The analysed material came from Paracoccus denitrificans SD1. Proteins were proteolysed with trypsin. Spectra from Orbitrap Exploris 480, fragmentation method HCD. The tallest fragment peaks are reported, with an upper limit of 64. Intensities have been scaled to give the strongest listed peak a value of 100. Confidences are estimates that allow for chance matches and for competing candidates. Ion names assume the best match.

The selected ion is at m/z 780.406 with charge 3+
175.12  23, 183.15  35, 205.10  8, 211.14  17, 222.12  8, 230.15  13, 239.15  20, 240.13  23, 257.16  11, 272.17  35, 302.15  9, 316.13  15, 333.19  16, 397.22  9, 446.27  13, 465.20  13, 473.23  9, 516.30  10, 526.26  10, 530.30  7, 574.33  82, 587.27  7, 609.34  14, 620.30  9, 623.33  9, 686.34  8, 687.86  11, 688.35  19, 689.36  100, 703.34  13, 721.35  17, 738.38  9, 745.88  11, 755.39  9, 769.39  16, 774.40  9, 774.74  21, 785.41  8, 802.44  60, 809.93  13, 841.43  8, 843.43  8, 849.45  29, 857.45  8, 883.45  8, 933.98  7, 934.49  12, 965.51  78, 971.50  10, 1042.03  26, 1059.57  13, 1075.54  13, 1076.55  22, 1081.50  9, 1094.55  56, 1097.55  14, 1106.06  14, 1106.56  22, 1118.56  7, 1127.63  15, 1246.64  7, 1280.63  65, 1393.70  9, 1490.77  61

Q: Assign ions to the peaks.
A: 175.12 y1; 183.15 int(PI-CO); 211.14 int(PI); 230.15 int(TK); 239.15 b2-H2O; 240.13 b2-NH3; 257.16 b2; 316.13 int(WE); 333.19 y3; 397.22 int(PIW); 446.27 y4; 465.20 int(SEFT); 473.23 b4; 526.26 int(PIWE); 530.30 b9++; 574.33 y6; 620.30 b5; 623.33 b10++; 687.86 b11++; 688.35 y12-H2O++; 689.36 y7; 703.34 b6-H2O; 721.35 b6; 745.88 y13++; 769.39 b12++; 774.40 precursor-H2O+++; 774.74 precursor-NH3+++; 785.41 y8-NH3; 802.44 y8; 809.93 y14++; 849.45 b7; 883.45 b14++; 933.98 y16++; 934.49 y16++ iso1; 965.51 y9; 1042.03 y18++; 1076.55 y10-H2O; 1094.55 y10; 1097.55 y19-NH3++; 1106.06 y19++; 1106.56 y19++ iso1; 1280.63 y11; 1393.70 y12; 1490.77 y13

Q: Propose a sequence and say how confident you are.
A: KQSEFTKPIWEYLDGAIGTR
ID confidence: 99%
Runners-up: none in contention

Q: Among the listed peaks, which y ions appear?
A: y1, y3, y4, y6, y7, y8, y9, y10, y11, y12, y13, y14, y16, y18 and y19.

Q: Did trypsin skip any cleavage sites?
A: Yes, 1; the enzyme did not cut after K1.

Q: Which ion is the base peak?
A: m/z 689.36 represents y7, namely the last 7 residues (DGAIGTR), charge 1+.

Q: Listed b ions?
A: b2, b4, b5, b6, b7, b9, b10, b11, b12 and b14.